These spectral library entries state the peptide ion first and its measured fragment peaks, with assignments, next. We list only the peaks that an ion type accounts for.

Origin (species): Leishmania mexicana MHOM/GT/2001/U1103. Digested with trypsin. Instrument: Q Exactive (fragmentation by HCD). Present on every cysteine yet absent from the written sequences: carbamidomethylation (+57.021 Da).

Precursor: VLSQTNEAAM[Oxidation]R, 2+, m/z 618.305
185.165 63 a(2)+
213.160 28 b(2)+
258.155 3 y(2)-CH4SO+
282.181 2 b(3)-H2O+
299.136 3 internal SQT-H2O
317.146 3 internal SQT
329.192 9 y(3)-CH4SO+
393.191 10 y(3)+
400.229 20 y(4)-CH4SO+
464.228 16 y(4)+
529.273 12 y(5)-CH4SO+
593.271 12 y(5)+
643.311 32 y(6)-CH4SO+
707.311 17 y(6)+
744.361 56 y(7)-CH4SO+
808.360 26 y(7)+
872.424 19 y(8)-CH4SO+
959.453 100 y(9)-CH4SO+
1023.447 22 y(9)+
1072.529 8 y(10)-CH4SO+
Match confidence: 99%

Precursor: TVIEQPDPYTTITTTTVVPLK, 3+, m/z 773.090
183.149 16 internal PL-CO
185.092 13 internal PD-CO
187.145 8 internal TI-CO
201.123 56 b(2)+
203.102 9 internal TT
211.144 11 internal PL
213.087 18 internal PD
215.139 13 internal TI
233.128 21 internal PY-CO
240.097 7 internal EQ-H2O
243.134 18 internal IE
258.107 10 internal EQ
260.197 13 y(2)+
261.123 12 internal PY
284.160 8 internal TTV-H2O
302.171 6 internal TTV
314.207 16 b(3)+
344.160 24 internal PYT-H2O
357.249 100 y(3)+
362.170 10 internal PYT
371.192 16 internal IEQ
443.252 11 b(4)+
456.318 19 y(4)+
468.244 10 internal IEQP
473.203 8 internal PDPY
571.308 14 b(5)+
656.434 10 y(6)+
757.483 15 y(7)+
858.533 9 y(8)+
959.578 24 y(9)+
Match confidence: 99%

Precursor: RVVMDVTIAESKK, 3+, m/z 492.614
183.113 5 internal VT-H2O
187.144 16 internal TI-CO
201.086 4 internal AE
201.123 3 internal VT
215.139 8 internal TI
216.134 21 internal SK
275.208 7 y(2)+
355.245 14 b(3)+
362.239 13 y(3)+
473.269 6 y(4)-H2O+
486.285 10 b(4)+
562.319 34 y(5)+
584.286 6 b(5)-NH3+
601.311 100 b(5)+
675.406 13 y(6)+
700.380 20 b(6)+
773.431 8 a(7)+
776.453 10 y(7)+
783.418 19 b(7)-H2O+
801.429 17 b(7)+
Match confidence: 99%

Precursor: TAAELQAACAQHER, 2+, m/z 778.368
201.087 28 internal AE
226.119 8 b(3)-H2O+
242.150 7 internal LQ
244.129 38 b(3)+
272.125 12 internal AAE
304.161 4 y(2)+
314.171 12 internal AEL
345.176 10 a(4)+
355.162 15 b(4)-H2O+
373.172 40 b(4)+
424.196 11 y(3)-NH3+
441.220 16 y(3)+
468.245 7 b(5)-H2O+
486.256 7 b(5)+
526.739 8 y(9)-H2O++
569.280 11 y(4)+
640.314 22 y(5)+
800.346 42 y(6)+
854.349 6 y(7)-NH3+
871.382 67 y(7)+
925.390 10 y(8)-NH3+
942.419 100 y(8)+
1052.476 10 y(9)-H2O+
1053.456 21 y(9)-NH3+
1070.479 81 y(9)+
1183.565 48 y(10)+
1312.604 13 y(11)+
1383.650 11 y(12)+
Match confidence: 99%

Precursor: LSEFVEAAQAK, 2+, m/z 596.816
183.113 39 b(2)-H2O+
200.139 100 y(2)-H2O+
201.123 51 b(2)+
218.150 15 y(2)+
271.140 15 internal AAQ
300.155 25 internal VEA
312.154 26 b(3)-H2O+
328.198 12 y(3)-H2O+
329.180 20 y(3)-NH3+
346.207 15 y(3)+
364.150 16 internal SEF
417.246 25 y(4)+
488.282 31 y(5)+
599.318 10 y(6)-H2O+
617.324 47 y(6)+
716.399 29 y(7)+
863.461 18 y(8)+
1079.536 11 y(10)+
Match confidence: 99%